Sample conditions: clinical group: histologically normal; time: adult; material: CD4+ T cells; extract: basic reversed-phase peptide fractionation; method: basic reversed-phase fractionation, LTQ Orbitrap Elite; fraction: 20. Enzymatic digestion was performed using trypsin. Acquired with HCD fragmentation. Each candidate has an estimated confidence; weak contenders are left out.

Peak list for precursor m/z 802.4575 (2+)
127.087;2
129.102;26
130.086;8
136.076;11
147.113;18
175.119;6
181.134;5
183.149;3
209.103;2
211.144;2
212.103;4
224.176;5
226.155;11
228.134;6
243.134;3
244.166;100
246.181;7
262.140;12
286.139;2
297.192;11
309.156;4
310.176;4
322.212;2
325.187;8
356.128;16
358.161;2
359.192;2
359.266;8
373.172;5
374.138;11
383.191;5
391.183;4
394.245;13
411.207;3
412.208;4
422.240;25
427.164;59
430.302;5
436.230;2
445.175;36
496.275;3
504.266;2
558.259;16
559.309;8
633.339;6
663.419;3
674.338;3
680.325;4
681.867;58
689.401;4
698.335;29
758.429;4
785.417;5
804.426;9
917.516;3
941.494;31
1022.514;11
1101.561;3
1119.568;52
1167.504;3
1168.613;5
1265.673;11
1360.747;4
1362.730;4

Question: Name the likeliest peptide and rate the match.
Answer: KLPPGGIPGIDLSDPK (prob. 90%) / KLPPGGLPGIDLSDPK (prob. 10%)
These differ only by I and L, which have the same mass.

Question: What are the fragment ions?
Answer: 244.166 y2, 681.867 y14++, 941.494 y9, 129.102 y1-H2O, 422.240 internal PPGGI, 147.113 y1, 226.155 y2-H2O, 1265.673 y13, 325.187 internal PGGI, 559.309 y5, 130.086 y1-NH3, 633.339 y13++, 228.134 internal GGI, 383.191 internal PGID, 224.176 b2-H2O, 1168.613 y12, 1362.730 y14, 309.156 internal PPGG, 212.103 internal PGG, 1360.747 b14, 496.275 internal PGIDL, 663.419 b7, 674.338 y6, 322.212 b3-NH3, 286.139 internal GID, 359.192 y3

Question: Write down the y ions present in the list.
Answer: y1, y2, y3, y5, y6, y9, y12, y13 and y14.

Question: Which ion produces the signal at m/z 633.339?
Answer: m/z 633.339 = y13++; the last 13 residues (PGGIPGIDLSDPK), charge 2+.

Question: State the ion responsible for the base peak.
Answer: m/z 244.166: y2, the last 2 residues (PK), charge 1+.

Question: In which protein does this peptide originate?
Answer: Transcriptional repressor protein YY1 (YY1, P25490), residues 259 to 274 (not unique: other genes encoding it, 2).